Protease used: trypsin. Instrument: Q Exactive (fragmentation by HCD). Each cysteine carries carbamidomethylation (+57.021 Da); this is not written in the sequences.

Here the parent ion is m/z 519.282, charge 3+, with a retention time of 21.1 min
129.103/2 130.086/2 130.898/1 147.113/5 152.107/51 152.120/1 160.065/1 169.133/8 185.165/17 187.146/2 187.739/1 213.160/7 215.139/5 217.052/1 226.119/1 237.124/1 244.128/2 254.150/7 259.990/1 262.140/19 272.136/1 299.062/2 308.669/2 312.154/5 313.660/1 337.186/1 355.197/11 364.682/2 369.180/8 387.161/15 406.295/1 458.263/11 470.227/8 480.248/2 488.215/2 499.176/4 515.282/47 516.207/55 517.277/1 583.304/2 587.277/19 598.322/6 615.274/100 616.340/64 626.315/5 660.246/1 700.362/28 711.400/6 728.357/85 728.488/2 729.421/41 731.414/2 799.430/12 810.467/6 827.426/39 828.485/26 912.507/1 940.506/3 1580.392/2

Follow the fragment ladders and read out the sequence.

Precursor at m/z 519.282 and 3+, hence neutral mass 1554.824 Da.

The y ions, taken from the C-terminus, build up from water plus a proton (19.018):
y1 147.113: +128.095 = K
y2 262.140: +115.027 = D
y? 458.263: +196.123 = tentatively P + V, order unknown
y? 515.282: +57.019 = G
y? 729.421: +214.139 = tentatively L/I + T, order unknown
y? 828.485: +99.064 = V
How far from the last y ion to MH+? 727.35 = residues left unassigned

b ladder from the N-terminus, baseline proton = 1.007:
b2 272.136: +271.129 = tentatively D + R, order unknown
b3 387.161: +115.025 = D
b4 516.207: +129.046 = E
b5 615.274: +99.067 = V
b6 728.357: +113.083 = L/I
b7 827.426: +99.069 = V
b8 940.506: +113.080 = L/I

Given the precursor mass, the b ion at 940.506 and the y ion at 515.282 break bonds that are 101.05 apart: T

The steps fix (271.129 Da)DEVLVLTG(196.123 Da)DK, where a mass stands for residues that they leave open. I and L are not distinguished.

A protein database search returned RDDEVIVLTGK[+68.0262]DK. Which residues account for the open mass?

RD weighs 271.128, for the gap of 271.129.
K[+68.0262] weighs 196.121, for the gap of 196.123.
Total: 1554.825 Da calculated, 1554.824 Da from the precursor.

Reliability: secure
Peak assignments: y1-H2O (129.103); y1-NH3 (130.086); y1 (147.113); internal VI-CO (185.165); internal LT-CO (187.146); internal VI (213.160); internal LT (215.139); y2-H2O (244.128); internal GK[+68.0262] (254.150); y2 (262.140); b2 (272.136); y5++ (308.669); internal K[+68.0262]D (312.154); internal TGK[+68.0262]-H2O (337.186); internal TGK[+68.0262] (355.197); b6++ (364.682); b3 (387.161); y3 (458.263); internal TGK[+68.0262]D (470.227); b4-NH3 (499.176); y4 (515.282); b4 (516.207); a5 (587.277); y5-H2O (598.322); b5 (615.274); a6 (700.362); y6-H2O (711.400); b6 (728.357); y6 (729.421); a7 (799.430); y7-H2O (810.467); b7 (827.426); y7 (828.485); b8 (940.506)